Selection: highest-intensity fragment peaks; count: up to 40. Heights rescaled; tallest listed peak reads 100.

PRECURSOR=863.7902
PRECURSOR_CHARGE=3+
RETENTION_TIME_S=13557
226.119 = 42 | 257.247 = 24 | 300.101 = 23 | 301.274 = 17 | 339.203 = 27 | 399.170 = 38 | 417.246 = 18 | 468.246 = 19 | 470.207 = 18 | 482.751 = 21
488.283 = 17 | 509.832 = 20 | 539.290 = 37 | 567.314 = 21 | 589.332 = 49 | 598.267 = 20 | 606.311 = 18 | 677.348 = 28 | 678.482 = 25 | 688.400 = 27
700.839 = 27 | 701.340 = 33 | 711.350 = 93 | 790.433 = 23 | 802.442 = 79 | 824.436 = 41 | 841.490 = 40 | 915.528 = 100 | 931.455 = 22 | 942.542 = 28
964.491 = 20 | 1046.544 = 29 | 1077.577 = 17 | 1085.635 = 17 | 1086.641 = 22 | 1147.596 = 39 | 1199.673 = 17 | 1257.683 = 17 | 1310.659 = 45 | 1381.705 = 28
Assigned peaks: y(6) at 606.311, y(7) at 677.348, y(8) at 790.433, y(10) at 1046.544, y(11) at 1147.596, y(12) at 1310.659, y(13) at 1381.705, b(2) at 300.101, b(3) at 399.170, b(4) at 470.207, b(5) at 598.267, b(6) at 711.350, b(7) at 824.436, b(9)-H2O at 964.491, b(10)-H2O at 1077.577
Interpretation: C(nem)AVAQLLGTLLAYTQQLAEAATSK (99%)
Mods: N-ethylmaleimide on C1
Chemical formula: C114H189N29O37S
Calculated mass: 2588.3520 Da
Bond coverage: 13 of 23
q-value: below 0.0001

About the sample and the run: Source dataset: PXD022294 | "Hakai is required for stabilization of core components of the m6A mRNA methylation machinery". Sample source (organism): Drosophila melanogaster. Recorded for this sample: strain: S2R+; material: cells; genotype: control knockdown (lacZ dsRNA). The proteins had been digested by trypsin. Instrument: Q Exactive Plus, HCD.